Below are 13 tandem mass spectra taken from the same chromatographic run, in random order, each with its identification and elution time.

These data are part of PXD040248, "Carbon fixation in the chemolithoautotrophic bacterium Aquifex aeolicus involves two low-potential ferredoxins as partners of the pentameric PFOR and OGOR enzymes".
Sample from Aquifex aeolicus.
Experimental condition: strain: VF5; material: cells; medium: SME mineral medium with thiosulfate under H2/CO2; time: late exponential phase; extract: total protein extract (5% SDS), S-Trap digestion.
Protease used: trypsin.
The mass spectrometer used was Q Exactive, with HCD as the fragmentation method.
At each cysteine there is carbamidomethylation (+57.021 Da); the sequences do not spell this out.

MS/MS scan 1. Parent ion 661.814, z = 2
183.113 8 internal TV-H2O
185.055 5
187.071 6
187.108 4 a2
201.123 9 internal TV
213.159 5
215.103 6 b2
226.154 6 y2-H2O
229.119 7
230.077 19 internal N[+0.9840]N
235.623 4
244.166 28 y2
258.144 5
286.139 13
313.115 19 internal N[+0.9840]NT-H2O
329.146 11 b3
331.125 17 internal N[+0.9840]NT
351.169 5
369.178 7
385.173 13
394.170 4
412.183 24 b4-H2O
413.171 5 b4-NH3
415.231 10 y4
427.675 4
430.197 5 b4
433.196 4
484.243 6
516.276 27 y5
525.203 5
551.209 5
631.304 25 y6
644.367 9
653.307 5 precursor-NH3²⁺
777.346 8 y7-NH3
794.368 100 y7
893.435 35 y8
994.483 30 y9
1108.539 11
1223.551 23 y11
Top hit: VN[+0.9840]NTVYDTGNPK, probability 0.98
RT (min): 47.2

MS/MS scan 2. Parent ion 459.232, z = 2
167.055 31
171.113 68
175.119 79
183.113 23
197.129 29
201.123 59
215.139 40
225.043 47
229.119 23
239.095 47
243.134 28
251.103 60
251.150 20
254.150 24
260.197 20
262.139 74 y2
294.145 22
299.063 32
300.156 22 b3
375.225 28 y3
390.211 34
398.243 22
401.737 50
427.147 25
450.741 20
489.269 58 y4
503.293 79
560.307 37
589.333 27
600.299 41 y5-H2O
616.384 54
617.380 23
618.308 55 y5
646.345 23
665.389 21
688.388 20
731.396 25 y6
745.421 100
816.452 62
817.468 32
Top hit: EGLENIDK, probability 0.99
RT (min): 46.4

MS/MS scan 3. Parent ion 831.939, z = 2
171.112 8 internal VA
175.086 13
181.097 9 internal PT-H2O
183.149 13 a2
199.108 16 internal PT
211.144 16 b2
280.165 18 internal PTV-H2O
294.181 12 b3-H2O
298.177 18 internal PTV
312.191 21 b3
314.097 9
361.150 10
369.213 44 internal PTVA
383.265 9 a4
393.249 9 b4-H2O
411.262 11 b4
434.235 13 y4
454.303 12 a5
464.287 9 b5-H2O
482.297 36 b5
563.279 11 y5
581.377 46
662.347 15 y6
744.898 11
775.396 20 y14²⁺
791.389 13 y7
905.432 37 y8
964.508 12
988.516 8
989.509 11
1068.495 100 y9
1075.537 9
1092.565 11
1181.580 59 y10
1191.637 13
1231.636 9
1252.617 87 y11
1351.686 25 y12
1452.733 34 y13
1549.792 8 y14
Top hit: IPTVAIYNEVESTAR, probability 0.99
RT (min): 122.2

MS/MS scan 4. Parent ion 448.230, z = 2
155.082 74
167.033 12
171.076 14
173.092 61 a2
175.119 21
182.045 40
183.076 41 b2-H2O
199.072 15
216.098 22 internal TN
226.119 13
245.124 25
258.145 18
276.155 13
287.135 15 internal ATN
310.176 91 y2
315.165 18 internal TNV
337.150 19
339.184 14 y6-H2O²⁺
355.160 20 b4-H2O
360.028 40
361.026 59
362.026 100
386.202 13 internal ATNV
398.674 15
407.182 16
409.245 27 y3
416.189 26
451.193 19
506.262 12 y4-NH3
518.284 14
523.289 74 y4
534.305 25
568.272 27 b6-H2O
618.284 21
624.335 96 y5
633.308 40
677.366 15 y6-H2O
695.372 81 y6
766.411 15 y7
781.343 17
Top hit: EAATNVYK, probability 0.99
RT (min): 23.3

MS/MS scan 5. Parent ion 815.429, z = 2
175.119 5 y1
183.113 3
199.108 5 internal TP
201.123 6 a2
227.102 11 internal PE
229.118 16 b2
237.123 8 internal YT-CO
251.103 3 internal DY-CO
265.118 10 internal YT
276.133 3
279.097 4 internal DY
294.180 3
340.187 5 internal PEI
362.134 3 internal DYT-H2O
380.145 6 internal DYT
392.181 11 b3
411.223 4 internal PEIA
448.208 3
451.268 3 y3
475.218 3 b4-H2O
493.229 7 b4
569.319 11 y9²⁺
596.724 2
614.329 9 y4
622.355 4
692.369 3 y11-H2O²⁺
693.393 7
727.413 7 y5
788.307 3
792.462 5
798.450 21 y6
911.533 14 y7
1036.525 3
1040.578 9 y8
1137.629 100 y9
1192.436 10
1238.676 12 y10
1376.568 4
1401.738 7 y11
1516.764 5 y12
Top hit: IDYTPEIAIYLYR, probability 0.99
RT (min): 136.8

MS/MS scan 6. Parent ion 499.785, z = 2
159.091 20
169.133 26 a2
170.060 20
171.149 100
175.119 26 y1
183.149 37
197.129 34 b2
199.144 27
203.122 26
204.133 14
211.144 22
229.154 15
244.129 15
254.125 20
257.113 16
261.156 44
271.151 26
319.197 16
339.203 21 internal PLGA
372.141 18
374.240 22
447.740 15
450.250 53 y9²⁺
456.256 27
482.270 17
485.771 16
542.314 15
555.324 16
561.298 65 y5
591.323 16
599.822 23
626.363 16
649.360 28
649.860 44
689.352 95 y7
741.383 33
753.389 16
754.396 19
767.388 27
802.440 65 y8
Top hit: VPLGAPTSTR, probability 0.99
RT (min): 47.4

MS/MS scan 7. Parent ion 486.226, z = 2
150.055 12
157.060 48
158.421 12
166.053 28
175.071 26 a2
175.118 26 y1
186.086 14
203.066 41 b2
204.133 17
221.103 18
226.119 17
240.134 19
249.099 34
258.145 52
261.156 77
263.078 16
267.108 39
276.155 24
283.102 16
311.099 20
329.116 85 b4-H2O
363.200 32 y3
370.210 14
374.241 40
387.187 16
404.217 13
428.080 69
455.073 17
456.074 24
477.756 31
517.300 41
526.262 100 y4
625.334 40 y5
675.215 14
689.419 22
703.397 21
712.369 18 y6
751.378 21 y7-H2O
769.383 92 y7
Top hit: SDGSVYTSR, probability 0.99
RT (min): 22.9

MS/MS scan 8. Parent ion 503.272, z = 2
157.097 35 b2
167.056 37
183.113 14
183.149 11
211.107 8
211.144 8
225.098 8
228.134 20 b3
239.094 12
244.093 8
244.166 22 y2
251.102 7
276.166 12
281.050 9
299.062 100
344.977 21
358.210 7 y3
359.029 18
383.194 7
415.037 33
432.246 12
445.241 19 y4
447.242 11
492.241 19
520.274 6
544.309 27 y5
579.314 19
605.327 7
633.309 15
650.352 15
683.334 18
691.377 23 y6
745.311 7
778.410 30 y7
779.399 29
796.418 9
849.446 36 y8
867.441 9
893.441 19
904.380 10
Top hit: GVASFVSNPK, probability 0.99
RT (min): 60.9

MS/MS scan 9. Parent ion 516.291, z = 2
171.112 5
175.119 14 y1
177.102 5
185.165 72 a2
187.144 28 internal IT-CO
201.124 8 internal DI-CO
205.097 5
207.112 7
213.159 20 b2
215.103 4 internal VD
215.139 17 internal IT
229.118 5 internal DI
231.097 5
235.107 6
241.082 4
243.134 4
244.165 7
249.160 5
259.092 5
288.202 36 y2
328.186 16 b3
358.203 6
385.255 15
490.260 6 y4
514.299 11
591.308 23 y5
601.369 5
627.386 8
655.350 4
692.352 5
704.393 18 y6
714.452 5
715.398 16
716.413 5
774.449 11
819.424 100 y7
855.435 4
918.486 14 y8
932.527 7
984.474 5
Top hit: IVDITSDLR, probability 0.99
RT (min): 91.6

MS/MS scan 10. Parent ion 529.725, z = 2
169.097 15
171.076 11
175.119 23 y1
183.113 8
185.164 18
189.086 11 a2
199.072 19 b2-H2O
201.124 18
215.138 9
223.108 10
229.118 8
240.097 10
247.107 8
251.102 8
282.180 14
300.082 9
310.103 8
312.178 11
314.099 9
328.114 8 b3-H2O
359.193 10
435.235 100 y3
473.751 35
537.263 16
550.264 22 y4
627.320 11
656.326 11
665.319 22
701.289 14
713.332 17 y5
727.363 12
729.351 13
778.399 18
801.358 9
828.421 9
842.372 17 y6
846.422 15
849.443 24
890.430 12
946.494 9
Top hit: ESEYDPYR, probability 0.99
RT (min): 48.6

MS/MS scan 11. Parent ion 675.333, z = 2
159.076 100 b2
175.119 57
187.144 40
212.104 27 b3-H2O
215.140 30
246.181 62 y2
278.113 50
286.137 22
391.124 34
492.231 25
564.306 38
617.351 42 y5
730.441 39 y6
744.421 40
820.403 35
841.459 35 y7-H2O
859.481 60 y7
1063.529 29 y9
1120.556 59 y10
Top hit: SAAGGM[+15.9949]EIEEIVK, probability 0.99
RT (min): 83.8

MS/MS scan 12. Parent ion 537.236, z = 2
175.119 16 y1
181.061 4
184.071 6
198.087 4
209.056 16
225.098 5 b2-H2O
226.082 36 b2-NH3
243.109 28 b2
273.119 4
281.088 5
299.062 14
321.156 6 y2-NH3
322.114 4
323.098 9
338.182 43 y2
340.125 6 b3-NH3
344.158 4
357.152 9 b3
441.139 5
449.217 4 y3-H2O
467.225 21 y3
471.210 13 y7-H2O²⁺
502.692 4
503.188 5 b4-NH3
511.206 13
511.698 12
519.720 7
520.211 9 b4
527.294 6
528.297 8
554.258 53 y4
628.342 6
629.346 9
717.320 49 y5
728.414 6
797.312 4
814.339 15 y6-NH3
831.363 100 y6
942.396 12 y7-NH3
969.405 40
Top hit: NQNYSEYR, probability 0.99
RT (min): 32.8

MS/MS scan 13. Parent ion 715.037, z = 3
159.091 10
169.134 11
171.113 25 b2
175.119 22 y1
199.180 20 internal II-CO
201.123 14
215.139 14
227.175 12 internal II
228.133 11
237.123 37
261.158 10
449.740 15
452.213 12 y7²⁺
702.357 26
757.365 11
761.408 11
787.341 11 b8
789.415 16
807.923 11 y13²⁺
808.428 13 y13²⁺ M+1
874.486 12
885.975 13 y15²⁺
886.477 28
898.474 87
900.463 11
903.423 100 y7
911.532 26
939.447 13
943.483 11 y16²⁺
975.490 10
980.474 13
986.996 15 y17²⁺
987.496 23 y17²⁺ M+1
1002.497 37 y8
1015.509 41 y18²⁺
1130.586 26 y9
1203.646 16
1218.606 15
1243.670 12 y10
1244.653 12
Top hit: LGSN[+0.9840]GVEEIIKVPMIEEER, probability 0.98
RT (min): 130.9